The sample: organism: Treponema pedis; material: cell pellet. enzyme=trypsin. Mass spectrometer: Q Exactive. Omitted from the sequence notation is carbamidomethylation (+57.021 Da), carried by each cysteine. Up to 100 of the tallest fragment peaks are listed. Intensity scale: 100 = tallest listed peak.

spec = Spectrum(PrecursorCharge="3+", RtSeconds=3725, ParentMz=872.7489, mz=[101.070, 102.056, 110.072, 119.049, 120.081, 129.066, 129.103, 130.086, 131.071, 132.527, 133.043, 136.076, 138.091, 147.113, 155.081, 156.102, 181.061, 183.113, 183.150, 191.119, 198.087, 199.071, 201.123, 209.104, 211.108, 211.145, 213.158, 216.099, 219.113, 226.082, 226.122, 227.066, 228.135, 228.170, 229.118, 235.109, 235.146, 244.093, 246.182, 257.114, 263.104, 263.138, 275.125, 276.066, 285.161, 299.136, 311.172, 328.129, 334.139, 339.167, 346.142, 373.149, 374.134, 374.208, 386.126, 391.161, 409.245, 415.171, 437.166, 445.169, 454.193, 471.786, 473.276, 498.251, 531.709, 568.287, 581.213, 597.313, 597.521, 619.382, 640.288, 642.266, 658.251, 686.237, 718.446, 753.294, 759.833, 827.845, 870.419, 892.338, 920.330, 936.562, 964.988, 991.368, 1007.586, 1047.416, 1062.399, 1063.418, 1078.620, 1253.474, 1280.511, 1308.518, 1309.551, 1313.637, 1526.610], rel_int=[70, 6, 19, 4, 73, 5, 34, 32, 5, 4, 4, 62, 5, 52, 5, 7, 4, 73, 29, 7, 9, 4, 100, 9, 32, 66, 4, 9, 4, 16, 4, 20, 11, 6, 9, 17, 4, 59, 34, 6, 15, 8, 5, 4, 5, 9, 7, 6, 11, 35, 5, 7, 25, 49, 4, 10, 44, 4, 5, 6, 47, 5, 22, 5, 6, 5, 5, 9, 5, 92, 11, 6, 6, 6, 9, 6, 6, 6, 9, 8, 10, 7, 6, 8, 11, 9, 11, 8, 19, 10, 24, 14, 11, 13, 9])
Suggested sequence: EVQDFAYDCCLHAAAFVPLYVK - 0.90
Source protein: Elongation factor Ts (tsf, S6A8Y3) | Position in protein: 170-191 | Residues the ladder does not order: E1-V2, Q3-H12, A15-F16, P18-L19
Assigned peaks: a_2 (201.123), y_5 (619.382), imm. F (120.081), imm. Q (101.070), int(PL) (211.145), imm. Y (136.076), int(QD) (244.093), y_1 (147.113), int(PLY) (374.208), b_4-H2O (454.193), y_3 (409.245), b_3-H2O (339.167), y_1-H2O (129.103), y_2 (246.182), b_2-H2O (211.108), y_1-NH3 (130.086), int(PL-CO) (183.150), int(VPLY) (473.276), y_10 (1078.620), imm. H (110.072), int(AY) (235.109), int(DF) (263.104), y_9 (1007.586), int(DFA) (334.139), int(VQ) (228.135), int(QDF) (391.161), int(QD-CO) (216.099), y_6 (718.446), b_2 (229.118), int(HA) (209.104), int(YV) (263.138), y_8 (936.562), int(FA-CO) (191.119), a_1 (102.056), y_2-H2O (228.170), int(DC) (276.066), imm. C(cam) (133.043), int(FA) (219.113), int(YV-CO) (235.146)